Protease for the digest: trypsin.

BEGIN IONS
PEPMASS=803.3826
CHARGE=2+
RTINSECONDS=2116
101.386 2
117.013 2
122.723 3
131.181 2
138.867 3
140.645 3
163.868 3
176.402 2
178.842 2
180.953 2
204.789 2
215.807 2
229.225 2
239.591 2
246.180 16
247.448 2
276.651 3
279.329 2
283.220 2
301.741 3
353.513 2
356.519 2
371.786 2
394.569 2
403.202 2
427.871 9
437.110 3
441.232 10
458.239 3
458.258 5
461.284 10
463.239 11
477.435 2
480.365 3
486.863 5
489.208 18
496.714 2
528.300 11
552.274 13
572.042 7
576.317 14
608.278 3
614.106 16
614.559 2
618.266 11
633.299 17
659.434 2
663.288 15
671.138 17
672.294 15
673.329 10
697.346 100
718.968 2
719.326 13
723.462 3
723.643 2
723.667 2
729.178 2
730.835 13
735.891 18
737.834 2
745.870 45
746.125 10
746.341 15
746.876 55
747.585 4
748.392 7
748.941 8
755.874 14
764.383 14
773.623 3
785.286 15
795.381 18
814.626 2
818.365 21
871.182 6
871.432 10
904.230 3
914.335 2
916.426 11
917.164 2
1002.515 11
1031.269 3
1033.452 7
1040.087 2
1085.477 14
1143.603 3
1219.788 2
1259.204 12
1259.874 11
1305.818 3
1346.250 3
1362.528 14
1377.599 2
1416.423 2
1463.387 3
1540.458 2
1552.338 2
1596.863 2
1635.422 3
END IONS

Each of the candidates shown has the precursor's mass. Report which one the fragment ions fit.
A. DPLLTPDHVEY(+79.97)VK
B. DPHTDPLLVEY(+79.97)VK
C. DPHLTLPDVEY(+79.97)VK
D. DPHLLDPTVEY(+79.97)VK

D, DPHLLDPTVEY(+79.97)VK. Count the b and y ions that match: 5 for A, 5 for B, 6 for C and 8 for D.

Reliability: secure, 99%
Peak identities:
246.180: y2
463.239: b4
489.208: y3
576.317: b5
618.266: y4
673.329: b6-H2O
697.346: y11++
745.870: y12++
818.365: y6
871.432: b8-H2O